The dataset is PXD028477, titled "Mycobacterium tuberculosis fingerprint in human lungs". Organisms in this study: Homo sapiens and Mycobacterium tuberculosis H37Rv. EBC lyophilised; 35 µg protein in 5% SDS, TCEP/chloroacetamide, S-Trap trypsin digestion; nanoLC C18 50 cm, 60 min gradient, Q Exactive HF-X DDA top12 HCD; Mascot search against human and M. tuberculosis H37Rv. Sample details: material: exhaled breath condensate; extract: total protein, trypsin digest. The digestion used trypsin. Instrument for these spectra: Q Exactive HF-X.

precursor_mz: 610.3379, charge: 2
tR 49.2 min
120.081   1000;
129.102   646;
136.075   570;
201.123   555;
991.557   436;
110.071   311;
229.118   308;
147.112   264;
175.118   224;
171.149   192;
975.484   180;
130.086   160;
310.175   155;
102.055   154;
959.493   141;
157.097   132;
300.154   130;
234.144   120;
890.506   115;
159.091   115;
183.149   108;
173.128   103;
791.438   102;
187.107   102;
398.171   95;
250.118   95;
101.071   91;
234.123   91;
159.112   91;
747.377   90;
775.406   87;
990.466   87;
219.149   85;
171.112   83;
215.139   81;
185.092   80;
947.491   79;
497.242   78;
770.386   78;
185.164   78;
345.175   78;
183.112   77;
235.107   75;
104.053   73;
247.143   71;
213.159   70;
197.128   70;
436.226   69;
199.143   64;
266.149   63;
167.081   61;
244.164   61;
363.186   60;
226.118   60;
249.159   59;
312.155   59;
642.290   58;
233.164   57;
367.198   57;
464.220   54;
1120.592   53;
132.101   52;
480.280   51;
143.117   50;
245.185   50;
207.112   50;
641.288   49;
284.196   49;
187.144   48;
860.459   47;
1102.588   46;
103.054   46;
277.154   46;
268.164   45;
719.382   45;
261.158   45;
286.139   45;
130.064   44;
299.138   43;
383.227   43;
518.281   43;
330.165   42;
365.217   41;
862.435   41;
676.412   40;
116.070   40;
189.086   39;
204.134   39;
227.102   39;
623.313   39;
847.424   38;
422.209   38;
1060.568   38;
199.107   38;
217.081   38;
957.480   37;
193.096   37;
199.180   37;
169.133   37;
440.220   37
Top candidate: VETVDRFQIL
Conf.: firm
Other contenders: none close
Molecular formula: C55H90N14O17; Mass error: +0.3 ppm; Cleavages seen: 8 of 9; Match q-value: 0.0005; Peptide ends: one end was not made by the enzyme
Peak assignments:
101.07 immonium Q
102.06 immonium E
120.08 immonium F
132.10 y1
201.12 a2
229.12 b2
245.19 y2
312.16 b3-H2O
330.17 b3
676.41 y5
791.44 y6
847.42 b7
890.51 y7
947.49 a8
957.48 b8-H2O
975.48 b8
991.56 y8
1102.59 y9-H2O
1120.59 y9